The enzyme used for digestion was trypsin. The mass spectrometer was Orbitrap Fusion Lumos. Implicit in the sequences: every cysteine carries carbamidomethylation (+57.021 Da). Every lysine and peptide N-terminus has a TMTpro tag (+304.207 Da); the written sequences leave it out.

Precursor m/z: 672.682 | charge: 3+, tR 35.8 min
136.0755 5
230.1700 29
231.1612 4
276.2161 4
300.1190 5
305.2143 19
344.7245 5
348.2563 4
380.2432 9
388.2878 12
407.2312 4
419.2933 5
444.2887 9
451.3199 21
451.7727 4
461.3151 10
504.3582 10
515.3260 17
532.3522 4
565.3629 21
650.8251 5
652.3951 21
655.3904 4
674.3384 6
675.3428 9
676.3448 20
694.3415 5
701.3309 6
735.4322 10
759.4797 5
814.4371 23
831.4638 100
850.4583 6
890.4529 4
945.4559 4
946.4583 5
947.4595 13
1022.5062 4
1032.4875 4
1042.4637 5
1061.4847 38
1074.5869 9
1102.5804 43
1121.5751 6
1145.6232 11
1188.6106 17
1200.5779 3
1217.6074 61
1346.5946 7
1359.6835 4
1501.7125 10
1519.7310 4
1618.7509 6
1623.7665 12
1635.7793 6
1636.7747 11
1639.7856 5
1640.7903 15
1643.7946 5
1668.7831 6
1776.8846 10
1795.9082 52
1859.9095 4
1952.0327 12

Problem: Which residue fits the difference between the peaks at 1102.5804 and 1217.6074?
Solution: Subtraction gives 115.0270, which matches the residue mass of aspartate (D) (115.0269).

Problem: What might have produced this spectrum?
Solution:
1. RAPSDVGDDM(+15.99)SNK | 99%

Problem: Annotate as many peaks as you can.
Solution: b1(2+) = 231.1612; int. PSD = 300.1190; tag ion = 305.2143; b5-H2O(2+) = 407.2312; y1 = 451.3199; b1 = 461.3151; a2 = 504.3582; b2-NH3 = 515.3260; b2 = 532.3522; y2 = 565.3629; y3 = 652.3951; y4-CH4SO = 735.4322; b5-NH3 = 814.4371; b5 = 831.4638; y5-CH4SO = 850.4583; y7-CH4SO = 1022.5062; a8 = 1074.5869; b8 = 1102.5804; y8-CH4SO = 1121.5751; b9-NH3 = 1200.5779; b9 = 1217.6074; b12-CH4SO = 1501.7125

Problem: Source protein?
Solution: Syndecan-4 (Sdc4, O35988), residues 116 to 128.

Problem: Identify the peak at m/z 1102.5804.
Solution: m/z 1102.5804, ion b8, the first 8 residues (RAPSDVGD), charge 1+.